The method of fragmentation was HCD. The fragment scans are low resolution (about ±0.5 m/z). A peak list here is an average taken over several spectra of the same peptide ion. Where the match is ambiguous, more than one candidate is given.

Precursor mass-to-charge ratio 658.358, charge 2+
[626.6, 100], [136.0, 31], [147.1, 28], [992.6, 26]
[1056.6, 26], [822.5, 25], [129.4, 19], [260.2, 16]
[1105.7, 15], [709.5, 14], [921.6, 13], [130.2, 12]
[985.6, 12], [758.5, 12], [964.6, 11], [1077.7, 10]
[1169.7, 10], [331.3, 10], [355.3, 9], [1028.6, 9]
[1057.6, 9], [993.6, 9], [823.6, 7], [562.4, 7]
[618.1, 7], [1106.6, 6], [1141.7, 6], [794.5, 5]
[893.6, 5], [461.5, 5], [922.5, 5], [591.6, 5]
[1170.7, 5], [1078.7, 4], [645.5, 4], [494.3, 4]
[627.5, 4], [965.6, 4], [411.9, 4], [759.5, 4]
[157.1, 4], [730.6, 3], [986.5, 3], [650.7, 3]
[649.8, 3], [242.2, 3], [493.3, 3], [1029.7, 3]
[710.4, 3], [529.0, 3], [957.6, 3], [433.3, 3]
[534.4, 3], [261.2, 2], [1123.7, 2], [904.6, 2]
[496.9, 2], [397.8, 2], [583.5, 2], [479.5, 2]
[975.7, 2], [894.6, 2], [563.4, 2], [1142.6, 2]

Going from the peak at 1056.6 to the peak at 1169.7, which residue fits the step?
The gap amounts to 113.1; the matching residue is leucine or isoleucine (L/I) at residue mass 113.1.

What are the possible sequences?
- RYLEM(+15.99)LYALK (confidence 99%)

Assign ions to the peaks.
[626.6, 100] ?, [136.0, 31] imm Y, [147.1, 28] y1, [992.6, 26] ?
[1056.6, 26] b8, [822.5, 25] b6, [129.4, 19] ?, [260.2, 16] y2
[1105.7, 15] ?, [709.5, 14] b5, [921.6, 13] ?, [130.2, 12] y1-NH3
[985.6, 12] b7, [758.5, 12] ?, [964.6, 11] ?, [1077.7, 10] ?
[1169.7, 10] b9, [331.3, 10] y3, [355.3, 9] b5++, [1028.6, 9] a8
[1057.6, 9] b8 isotope, [993.6, 9] ?, [823.6, 7] b6 isotope, [562.4, 7] b4
[618.1, 7] ?, [1106.6, 6] ?, [1141.7, 6] ?, [794.5, 5] a6
[893.6, 5] ?, [461.5, 5] ?, [922.5, 5] ?, [591.6, 5] ?
[1170.7, 5] b9 isotope, [1078.7, 4] ?, [645.5, 4] ?, [494.3, 4] y4
[627.5, 4] ?, [965.6, 4] ?, [411.9, 4] ?, [759.5, 4] ?
[157.1, 4] ?, [730.6, 3] ?, [986.5, 3] b7 isotope, [650.7, 3] ?
[649.8, 3] ?, [242.2, 3] y2-H2O, [493.3, 3] ?, [1029.7, 3] ?
[710.4, 3] b5 isotope, [529.0, 3] ?, [957.6, 3] a7, [433.3, 3] b3
[534.4, 3] a4, [261.2, 2] ?, [1123.7, 2] ?, [904.6, 2] ?
[496.9, 2] ?, [397.8, 2] ?, [583.5, 2] ?, [479.5, 2] ?
[975.7, 2] ?, [894.6, 2] ?, [563.4, 2] b4 isotope, [1142.6, 2] ?